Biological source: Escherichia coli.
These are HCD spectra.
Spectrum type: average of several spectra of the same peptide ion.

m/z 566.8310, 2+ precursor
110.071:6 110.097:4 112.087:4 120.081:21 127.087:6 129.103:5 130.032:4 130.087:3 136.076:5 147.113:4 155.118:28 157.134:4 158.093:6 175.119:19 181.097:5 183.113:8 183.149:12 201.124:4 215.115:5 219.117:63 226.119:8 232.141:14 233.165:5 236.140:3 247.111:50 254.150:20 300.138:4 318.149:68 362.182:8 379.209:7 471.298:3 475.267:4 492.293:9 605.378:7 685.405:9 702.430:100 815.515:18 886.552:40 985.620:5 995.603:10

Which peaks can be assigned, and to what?
R-NH3 immonium 112.087
F immonium 120.081
y1-NH3 158.093
y1 175.119
b2-CH4SO 183.113
y2-NH3 215.115
a2 219.117
y2 232.141
b2 247.111
b3-CH4SO 254.150
b3-H2O 300.138
b3 318.149
y3-NH3 362.182
y3 379.209
int. PLLF 471.298
y4-NH3 475.267
y4 492.293
y5 605.378
y6-NH3 685.405
y6 702.430
y7 815.515
y8 886.552
y9 985.620

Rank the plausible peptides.
* M(ox)VAIPLLFGR | almost certain, 99%

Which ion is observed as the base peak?
At m/z 702.430: y6, corresponding to the last 6 residues (PLLFGR), charge 1+.

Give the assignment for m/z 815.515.
m/z 815.515, ion y7, the last 7 residues (IPLLFGR), charge 1+.

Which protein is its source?
2-methylcitrate dehydratase (prpD, P77243), residues 351 to 360.